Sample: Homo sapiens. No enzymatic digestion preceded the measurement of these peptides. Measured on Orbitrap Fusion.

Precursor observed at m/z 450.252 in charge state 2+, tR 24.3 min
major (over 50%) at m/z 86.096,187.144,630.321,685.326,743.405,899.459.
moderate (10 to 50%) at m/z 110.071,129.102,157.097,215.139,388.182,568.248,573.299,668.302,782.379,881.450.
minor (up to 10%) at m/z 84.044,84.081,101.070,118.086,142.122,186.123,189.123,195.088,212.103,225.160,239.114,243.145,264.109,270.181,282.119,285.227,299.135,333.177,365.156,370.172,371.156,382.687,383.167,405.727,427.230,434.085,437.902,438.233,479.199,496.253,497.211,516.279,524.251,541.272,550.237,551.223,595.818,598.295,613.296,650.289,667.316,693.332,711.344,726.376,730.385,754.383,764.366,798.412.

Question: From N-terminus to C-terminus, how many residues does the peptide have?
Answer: 10 residues.

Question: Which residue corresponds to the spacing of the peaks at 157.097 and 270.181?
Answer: The observed gap, 113.084, agrees with the residue mass of leucine or isoleucine (L/I), 113.084.

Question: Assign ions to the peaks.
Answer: 388.18 [y4], 516.28 [y5], 573.30 [y6], 630.32 [y7], 743.41 [y8], 157.10 [b2], 270.18 [b3], 405.73 [b9(2+)], 370.17 [y4-H2O], 371.16 [y4-NH3], 613.30 [y7-NH3], 726.38 [y8-NH3], 129.10 [a2], 243.15 [internal GGK], 299.14 [internal PNS], 427.23 [internal KPNS], 84.08 [immonium K-NH3], 86.10 [immonium L/I]

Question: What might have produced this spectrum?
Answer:
1. GVIGGKPNSA (confidence 99%)
Probable co-eluting peptide: TLSGHTNAV, charge 2, m/z 450.23; its peaks: 118.09 [y1], 189.12 [y2], 215.14 [b2], 496.25 [b5], 541.27 [y5], 598.30 [y6], 685.33 [y7], 711.34 [b7], 782.38 [b8], 798.41 [y8]